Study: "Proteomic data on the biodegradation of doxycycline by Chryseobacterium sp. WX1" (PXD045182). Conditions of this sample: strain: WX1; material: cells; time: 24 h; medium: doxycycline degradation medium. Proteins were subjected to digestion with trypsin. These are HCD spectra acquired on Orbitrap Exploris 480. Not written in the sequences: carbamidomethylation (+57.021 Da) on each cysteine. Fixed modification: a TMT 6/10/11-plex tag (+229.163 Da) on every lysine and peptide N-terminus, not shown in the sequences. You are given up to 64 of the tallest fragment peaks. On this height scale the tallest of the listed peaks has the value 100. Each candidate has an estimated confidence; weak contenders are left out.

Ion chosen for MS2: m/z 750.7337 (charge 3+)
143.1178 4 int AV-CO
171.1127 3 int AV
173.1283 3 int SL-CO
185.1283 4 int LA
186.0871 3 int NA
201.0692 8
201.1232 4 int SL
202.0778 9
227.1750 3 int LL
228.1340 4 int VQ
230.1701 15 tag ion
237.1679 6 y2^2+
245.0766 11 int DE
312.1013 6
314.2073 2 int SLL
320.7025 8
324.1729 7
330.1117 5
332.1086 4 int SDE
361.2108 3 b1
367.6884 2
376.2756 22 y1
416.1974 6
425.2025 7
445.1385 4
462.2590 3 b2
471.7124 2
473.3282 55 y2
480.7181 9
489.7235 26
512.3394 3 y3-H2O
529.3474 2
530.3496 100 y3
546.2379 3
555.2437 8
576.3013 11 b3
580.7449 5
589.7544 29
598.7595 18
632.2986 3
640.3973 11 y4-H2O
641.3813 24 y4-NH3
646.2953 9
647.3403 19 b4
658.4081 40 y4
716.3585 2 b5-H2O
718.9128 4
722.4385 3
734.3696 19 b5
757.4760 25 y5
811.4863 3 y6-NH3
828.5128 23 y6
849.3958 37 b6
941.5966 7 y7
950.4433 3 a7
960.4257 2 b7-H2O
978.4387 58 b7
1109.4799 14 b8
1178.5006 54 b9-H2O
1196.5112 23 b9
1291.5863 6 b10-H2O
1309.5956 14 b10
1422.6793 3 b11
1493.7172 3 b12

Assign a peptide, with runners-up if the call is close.
MTNASDEMSLLAVQGPK (99%)

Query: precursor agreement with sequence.
Calculated m/z 750.7340 implies an error of -0.4 ppm.

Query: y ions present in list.
y1, y2, y3, y4, y5, y6 and y7.